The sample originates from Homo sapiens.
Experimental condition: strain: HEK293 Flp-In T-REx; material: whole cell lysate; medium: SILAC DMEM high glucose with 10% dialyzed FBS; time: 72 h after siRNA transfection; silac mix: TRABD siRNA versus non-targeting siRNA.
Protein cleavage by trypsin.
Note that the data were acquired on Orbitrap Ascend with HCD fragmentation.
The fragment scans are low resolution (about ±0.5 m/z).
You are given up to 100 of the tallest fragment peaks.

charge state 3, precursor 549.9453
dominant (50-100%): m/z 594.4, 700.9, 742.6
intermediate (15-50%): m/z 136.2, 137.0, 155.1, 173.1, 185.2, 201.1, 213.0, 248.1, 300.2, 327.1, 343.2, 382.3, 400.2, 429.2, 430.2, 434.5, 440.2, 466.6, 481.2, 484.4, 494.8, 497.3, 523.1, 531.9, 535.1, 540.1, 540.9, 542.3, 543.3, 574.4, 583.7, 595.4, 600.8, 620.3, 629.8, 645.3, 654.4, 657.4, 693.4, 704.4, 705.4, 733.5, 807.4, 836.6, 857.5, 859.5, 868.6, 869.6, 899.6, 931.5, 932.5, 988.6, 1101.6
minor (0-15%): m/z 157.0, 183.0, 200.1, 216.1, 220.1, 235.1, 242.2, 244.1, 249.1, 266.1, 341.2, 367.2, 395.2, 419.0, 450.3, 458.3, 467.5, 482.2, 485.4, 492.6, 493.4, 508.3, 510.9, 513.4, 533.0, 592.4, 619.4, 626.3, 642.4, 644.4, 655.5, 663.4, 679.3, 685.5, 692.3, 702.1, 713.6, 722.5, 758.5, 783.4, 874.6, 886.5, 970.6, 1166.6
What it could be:
* SC(cam)SLVLEHQPDNIK(+8) (confidence 99%)
Formula: C63[13C]6H114N18[15N]2O24S
Calculated monoisotopic mass: 1646.8178 Da
Precursor mass error: -2.2 ppm
Share of listed intensity explained: 27%
From protein: Peptidyl-prolyl cis-trans isomerase FKBP8 (FKBP8, Q14318)
Position in protein: 294-307
Taxon: Homo sapiens
Order taken from the database: S1-C2, N12-I13
Peaks accounted for:
- 155.1: y1
- 382.3: y3
- 497.3: y4
- 594.4: y5
- 722.5: y6
- 859.5: y7
- 988.6: y8
- 494.8: y8(2+)
- 1101.6: y9
- 600.8: y10(2+)
- 657.4: y11(2+)
- 700.9: y12(2+)
- 248.1: b2
- 137.0: y1-H2O
- 220.1: a2
- 430.2: b4-H2O or y7(2+)
- 595.4: y5 iso1